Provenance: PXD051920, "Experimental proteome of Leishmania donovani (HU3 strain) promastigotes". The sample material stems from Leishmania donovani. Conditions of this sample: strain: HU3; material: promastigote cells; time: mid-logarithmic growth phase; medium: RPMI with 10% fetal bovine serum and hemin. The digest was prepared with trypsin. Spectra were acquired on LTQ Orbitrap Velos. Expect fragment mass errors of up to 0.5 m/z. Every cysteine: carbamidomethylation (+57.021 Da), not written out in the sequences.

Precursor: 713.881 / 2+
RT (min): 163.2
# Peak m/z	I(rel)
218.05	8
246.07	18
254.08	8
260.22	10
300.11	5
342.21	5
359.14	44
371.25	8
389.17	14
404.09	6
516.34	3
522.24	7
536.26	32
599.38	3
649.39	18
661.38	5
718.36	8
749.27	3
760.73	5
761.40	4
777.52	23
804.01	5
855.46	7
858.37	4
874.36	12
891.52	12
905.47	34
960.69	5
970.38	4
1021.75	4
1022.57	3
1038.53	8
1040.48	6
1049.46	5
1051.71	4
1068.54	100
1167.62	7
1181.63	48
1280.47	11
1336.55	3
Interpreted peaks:
260.22: y2
389.17: y3
536.26: y4
649.39: y5
777.52: y6
905.47: y7
1068.54: y8
1181.63: y9
246.07: b2
359.14: b3
522.24: b4
891.52: b7
1038.53: b8
1167.62: b9
1280.47: b10
371.25: y3-H2O
342.21: b3-NH3
761.40: b6-NH3
874.36: b7-NH3
218.05: a2
Best match: NMIYQQLFELK
Reliability: 99%
PTMs: none; Molecular formula: C66H103N15O18S; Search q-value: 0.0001; Precursor neutral mass: 1425.747 Da